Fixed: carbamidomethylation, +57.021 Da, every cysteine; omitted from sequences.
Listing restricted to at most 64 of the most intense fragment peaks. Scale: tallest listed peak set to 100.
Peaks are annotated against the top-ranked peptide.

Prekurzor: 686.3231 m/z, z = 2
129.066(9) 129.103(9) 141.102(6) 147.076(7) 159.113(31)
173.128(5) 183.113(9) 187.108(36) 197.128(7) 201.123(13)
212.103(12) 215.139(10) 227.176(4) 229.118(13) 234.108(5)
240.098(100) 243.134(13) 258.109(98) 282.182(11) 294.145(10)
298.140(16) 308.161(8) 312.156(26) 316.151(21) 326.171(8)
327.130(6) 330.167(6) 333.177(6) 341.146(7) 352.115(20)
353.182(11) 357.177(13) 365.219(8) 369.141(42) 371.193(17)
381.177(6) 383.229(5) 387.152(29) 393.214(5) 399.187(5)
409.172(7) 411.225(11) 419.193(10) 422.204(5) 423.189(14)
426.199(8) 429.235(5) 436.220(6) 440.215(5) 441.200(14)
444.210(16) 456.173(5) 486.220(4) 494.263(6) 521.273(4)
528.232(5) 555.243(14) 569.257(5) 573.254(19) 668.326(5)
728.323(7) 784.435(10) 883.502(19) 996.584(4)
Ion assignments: y4 441.200, y7 +TDA 728.323, b2 +GA 129.066, y2-H2O 229.118
Peptide call: GAVSDTLTDAGHDL - 0.60

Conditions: organism=Caenorhabditis elegans. The sample was digested using chymotrypsin.